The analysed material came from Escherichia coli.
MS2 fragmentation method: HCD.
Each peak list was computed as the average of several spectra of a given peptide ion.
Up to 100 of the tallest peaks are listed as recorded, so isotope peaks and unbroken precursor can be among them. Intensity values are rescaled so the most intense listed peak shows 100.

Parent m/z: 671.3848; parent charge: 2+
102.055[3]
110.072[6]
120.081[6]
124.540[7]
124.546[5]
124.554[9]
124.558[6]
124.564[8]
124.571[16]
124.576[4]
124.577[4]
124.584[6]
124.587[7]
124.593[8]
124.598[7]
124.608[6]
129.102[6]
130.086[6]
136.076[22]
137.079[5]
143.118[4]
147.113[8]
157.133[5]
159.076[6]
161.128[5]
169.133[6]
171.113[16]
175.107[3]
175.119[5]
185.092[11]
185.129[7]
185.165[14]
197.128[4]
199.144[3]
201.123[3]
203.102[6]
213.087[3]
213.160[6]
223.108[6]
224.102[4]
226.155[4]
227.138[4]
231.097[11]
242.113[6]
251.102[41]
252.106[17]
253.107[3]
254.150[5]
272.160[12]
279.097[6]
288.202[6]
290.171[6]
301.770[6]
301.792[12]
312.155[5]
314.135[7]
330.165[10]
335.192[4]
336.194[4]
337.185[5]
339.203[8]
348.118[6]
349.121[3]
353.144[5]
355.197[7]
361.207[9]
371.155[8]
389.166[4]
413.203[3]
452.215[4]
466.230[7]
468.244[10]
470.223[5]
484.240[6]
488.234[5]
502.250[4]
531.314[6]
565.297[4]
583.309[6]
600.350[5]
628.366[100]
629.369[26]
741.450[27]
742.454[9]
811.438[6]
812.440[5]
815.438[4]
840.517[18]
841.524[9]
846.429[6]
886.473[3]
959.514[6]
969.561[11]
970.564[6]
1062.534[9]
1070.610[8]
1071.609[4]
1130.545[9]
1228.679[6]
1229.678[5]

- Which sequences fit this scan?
  IGTTEVIPGLAE[Methyl]K
Match confidence: strong, 90%
Other possibilities: IGTTEVIPGLAEK[Methyl], very weak, 10%
Positional isomers that this scan does not fully resolve.

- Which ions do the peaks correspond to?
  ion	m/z
y6	628.366
y7	741.450
y6 M+1	629.369
y8	840.517
b2	171.113
b3	272.160
y9	969.561
internal TEV	330.165
y7 M+1	742.454
y3	361.207
y8 M+1	841.524
y10	1070.610
y1	147.113
internal PGLA	339.203
b4-18	355.197
y1-18	129.102
b6-18	583.309
y1-17	130.086
y5	531.314
b5-18	484.240
y9 M+1	970.564
y2	290.171
y12	1228.679
internal TEV-18	312.155
y12 M+1	1229.678
b3-18	254.150
b5	502.250
a2	143.118
y10 M+1	1071.609
internal GTTE	389.166
imm. E	102.055